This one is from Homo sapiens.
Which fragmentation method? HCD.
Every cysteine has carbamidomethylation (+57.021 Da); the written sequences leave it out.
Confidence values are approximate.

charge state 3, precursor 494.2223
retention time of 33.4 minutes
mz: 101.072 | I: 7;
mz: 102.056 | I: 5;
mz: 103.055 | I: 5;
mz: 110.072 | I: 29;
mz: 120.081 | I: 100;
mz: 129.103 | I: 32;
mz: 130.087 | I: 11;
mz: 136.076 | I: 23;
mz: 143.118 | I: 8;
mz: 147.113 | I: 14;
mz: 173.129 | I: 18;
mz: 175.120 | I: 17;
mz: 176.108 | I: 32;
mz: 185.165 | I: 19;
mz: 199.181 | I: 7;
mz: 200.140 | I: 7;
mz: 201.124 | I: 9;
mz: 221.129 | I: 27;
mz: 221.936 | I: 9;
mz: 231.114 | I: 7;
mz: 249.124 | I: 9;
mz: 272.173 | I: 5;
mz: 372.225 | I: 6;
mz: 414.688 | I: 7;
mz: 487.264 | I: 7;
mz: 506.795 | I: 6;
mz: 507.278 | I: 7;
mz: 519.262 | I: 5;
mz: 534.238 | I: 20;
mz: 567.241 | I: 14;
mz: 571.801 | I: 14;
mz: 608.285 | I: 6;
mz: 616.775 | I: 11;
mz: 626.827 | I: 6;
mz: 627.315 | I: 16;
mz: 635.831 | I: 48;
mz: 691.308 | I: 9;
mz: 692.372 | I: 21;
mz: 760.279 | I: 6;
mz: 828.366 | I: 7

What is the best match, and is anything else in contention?
FTVSSMHGDM[+15.9949]PQK
Certainty: 0.99

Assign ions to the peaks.
147.113 [y1], 372.225 [y3], 519.262 [y4], 691.308 [y6], 828.366 [y7], 414.688 [y7^2], 567.241 [y10^2], 616.775 [y11^2], 249.124 [b2], 129.103 [y1-18], 130.087 [y1-17], 627.315 [y6-64], 231.114 [b2-18], 221.129 [a2], 173.129 [int. TV-28], 201.124 [int. TV], 101.072 [Q immonium], 110.072 [H immonium], 120.081 [F immonium]

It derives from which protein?
Eukaryotic initiation factor 4A-III (EIF4A3, P38919), residues 302 to 314.

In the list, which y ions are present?
y1, y3, y4, y6, y7, y10 and y11.